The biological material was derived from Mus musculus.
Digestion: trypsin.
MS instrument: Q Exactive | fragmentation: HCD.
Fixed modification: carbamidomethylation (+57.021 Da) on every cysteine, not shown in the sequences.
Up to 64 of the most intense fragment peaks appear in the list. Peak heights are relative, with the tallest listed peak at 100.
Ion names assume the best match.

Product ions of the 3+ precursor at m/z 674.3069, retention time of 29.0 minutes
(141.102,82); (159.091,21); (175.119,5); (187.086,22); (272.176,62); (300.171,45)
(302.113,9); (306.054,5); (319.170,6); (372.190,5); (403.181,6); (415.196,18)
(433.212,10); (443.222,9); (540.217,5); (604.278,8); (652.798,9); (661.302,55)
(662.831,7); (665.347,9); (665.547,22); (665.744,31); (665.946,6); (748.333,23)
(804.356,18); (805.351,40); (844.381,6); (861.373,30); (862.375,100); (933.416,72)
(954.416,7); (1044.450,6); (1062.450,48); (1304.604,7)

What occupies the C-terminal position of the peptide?
Arginine (R)

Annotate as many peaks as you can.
[(159.091, "imm W"), (175.119, "y1"), (272.176, "a2"), (300.171, "b2"), (302.113, "internal-WD"), (319.170, "y3"), (372.190, "internal-K[+114.0429]E"), (403.181, "y9++"), (415.196, "b3"), (433.212, "y4"), (443.222, "internal-K[+114.0429]EA"), (604.278, "y6"), (652.798, "y13++"), (661.302, "y7"), (748.333, "y8"), (805.351, "y9"), (861.373, "y17++"), (862.375, "y10"), (933.416, "y11"), (954.416, "y18++"), (1044.450, "y12-H2O"), (1062.450, "y12"), (1304.604, "y13")]

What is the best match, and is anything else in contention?
LWDSSQK[+114.0429]EAGGSGGNNGSR
Confidence in the match: 0.99

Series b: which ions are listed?
b2 and b3.

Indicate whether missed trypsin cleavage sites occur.
Missed cleavages: none.

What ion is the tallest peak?
For m/z 862.375, the assignment is y10: the last 10 residues (GGSGGNNGSR), charge 1+.